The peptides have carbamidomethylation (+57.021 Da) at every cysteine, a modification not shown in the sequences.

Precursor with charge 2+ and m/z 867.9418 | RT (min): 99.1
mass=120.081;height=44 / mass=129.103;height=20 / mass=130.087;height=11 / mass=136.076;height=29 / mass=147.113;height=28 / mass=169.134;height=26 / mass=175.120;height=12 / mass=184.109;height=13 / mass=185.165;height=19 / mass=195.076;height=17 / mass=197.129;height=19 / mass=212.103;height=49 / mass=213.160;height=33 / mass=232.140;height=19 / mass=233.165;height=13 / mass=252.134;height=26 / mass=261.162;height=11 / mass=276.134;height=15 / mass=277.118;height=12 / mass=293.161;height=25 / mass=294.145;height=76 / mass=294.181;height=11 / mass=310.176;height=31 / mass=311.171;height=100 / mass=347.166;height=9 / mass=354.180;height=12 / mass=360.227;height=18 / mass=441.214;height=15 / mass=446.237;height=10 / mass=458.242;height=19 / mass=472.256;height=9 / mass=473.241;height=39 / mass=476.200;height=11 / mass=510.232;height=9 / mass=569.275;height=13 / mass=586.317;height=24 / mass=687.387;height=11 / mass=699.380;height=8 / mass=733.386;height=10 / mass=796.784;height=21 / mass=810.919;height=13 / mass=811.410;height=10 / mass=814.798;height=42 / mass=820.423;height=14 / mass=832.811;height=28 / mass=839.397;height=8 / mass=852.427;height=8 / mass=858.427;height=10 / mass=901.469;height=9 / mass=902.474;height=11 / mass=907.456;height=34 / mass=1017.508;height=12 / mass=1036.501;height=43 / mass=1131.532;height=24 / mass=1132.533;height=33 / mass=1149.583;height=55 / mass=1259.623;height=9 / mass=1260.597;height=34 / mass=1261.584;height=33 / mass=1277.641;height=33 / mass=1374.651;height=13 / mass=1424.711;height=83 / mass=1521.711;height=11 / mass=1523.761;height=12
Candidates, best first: {"NPVFQLESSFIYYK": "secure, 99%"}
PTMs: none | Formula: C84H119N17O23 | Mass error: +1.5 ppm | Intensity explained: 65% | Residues whose order the peaks leave open: F10-I11
Matched peaks: y1 +K 147.113 | y2 +Y 310.176 | y3 +Y 473.241 | y5 +FI 733.386 | y6 +S 820.423 | y7 +S 907.456 | y8 +E 1036.501 | y9 +L 1149.583 | y10 +Q 1277.641 | y11 +F 1424.711 | y13++ +PV 810.919 | b2 +NP 212.103 | b3 +V 311.171 | b4 +F 458.242 | b6 +QL 699.380 | y1-H2O 129.103 | y1-NH3 130.087 | y10-H2O 1259.623 | b2-NH3 195.076 | b3-H2O 293.161 | b3-NH3 294.145 | b4-NH3 441.214 | b5-NH3 569.275 | b10-NH3 1132.533 | a2 184.109 | internal PV-CO 169.134 | internal PV 197.129 | internal FI-CO 233.165 | internal FI 261.162 | internal FQ 276.134 | internal PVFQ 472.256 | immonium F 120.081 | immonium Y 136.076

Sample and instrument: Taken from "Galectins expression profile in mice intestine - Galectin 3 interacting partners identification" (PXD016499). Species of origin: Mus musculus. Experimental condition: strain: C57BL/6; material: jejunum enterocytes. Enzymatic digestion was performed using trypsin. The spectra were recorded with HCD fragmentation.